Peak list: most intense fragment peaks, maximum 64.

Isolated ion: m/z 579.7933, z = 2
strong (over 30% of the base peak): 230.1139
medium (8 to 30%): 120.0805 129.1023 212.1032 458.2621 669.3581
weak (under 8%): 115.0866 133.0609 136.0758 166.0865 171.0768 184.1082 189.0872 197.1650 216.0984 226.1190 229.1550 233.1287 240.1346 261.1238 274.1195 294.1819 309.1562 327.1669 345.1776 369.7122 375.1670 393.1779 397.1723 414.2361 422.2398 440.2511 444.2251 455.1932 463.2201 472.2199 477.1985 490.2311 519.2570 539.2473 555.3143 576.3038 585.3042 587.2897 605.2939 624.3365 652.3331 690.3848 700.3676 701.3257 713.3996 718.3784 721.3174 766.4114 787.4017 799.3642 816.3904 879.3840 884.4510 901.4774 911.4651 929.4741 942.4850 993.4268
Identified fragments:
133.0609: y1+ +N
230.1139: y2+ +P
393.1779: y3+ +Y
490.2311: y4+ +P
701.3257: y6+ +PN
345.1776: b3+ +TDK
458.2621: b4+ +L
555.3143: b5+ +P
669.3581: b6+ +N
766.4114: b7+ +P
929.4741: b8+ +Y
212.1032: y2-H2O+
375.1670: y3-H2O+
472.2199: y4-H2O+
327.1669: b3-H2O+
440.2511: b4-H2O+
652.3331: b6-NH3+
911.4651: b8-H2O+
189.0872: a2+
901.4774: a8+
233.1287: internal-PY-CO
261.1238: internal-PY
309.1562: internal-PNP
422.2398: internal-LPNP
136.0758: imm. Y
Peptide call: TDKLPNPYPN
Reliability: 0.99
Modified residues: none
Explained intensity: 66%
Cleavages seen: 7 of 9
Species: Caenorhabditis elegans
Termini: one end was not made by the enzyme
Residues the ladder does not order: T1-K3

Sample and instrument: The sample comes from Caenorhabditis elegans. Recorded for this sample: strain: syp-4::ha(ie29); gfp::cosa-1(meIs8); genotype: HA-tagged SYP-4, GFP-tagged COSA-1; material: meiotic nuclei from germline; time: young adult (48 hours after L1); medium: peptone-enriched nematode growth medium with E. coli OP50; treatment: bait: anti-HA antibody (SYP-4::HA); extract: anti-HA immunoprecipitation, in-gel digestion. Digested with chymotrypsin.